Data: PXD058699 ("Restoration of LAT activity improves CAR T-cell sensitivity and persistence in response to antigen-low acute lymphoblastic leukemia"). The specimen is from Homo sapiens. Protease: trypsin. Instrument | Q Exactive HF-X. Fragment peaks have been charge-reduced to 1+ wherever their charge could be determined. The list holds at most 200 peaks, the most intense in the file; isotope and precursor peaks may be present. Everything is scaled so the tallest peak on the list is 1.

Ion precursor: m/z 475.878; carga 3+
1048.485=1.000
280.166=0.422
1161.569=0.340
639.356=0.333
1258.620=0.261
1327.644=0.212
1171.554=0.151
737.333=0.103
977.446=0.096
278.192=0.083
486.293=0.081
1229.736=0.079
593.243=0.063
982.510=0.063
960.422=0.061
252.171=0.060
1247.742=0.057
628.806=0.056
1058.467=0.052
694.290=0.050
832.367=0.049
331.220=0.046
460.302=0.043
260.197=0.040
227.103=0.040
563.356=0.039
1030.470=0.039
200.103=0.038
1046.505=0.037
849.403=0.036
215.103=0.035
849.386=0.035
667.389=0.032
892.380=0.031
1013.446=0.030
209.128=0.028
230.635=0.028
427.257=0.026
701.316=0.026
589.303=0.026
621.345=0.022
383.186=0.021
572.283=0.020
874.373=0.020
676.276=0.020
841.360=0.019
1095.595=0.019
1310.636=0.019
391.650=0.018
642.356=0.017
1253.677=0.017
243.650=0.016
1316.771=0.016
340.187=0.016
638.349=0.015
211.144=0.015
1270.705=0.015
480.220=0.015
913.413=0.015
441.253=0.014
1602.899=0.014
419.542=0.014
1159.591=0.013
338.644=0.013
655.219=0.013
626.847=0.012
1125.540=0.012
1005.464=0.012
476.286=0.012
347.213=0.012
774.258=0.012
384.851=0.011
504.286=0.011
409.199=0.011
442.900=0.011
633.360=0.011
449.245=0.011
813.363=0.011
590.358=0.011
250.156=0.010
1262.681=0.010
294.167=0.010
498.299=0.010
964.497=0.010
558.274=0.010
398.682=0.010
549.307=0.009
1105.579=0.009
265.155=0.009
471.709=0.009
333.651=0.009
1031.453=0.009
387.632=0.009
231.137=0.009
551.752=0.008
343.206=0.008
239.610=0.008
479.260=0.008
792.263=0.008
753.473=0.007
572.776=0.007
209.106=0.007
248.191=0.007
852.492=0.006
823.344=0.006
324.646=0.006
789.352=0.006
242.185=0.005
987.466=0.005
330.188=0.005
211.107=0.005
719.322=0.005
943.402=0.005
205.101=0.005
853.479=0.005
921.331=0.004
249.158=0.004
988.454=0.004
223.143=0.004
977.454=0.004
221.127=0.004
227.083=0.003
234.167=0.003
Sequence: S[+79.9663]PLAQMEEERR, probability 0.99
PTMs: phosphorylation on S1
Elemental formula: C54H93N18O23PS
Theoretical neutral mass: 1424.6119 Da
Bonds covered: 8 of 10
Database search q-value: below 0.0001
Species: Homo sapiens
Order taken from the database: M6-E7
Ions assigned: 200.103 internal-AQ, 211.144 internal-PL, 230.635 y3^2+, 231.137 y3^2+ isotope, 280.166 b3-98, 331.220 y2, 479.260 b5-98, 480.220 y7-18^2+, 572.283 y4-17, 572.776 y9-17^2+, 589.303 y4, 701.316 y5-17, 832.367 y6-17, 849.386 y6, 960.422 y7-17, 977.446 y7, 1030.470 y8-18, 1031.453 y8-17, 1048.485 y8, 1161.569 y9, 1258.620 y10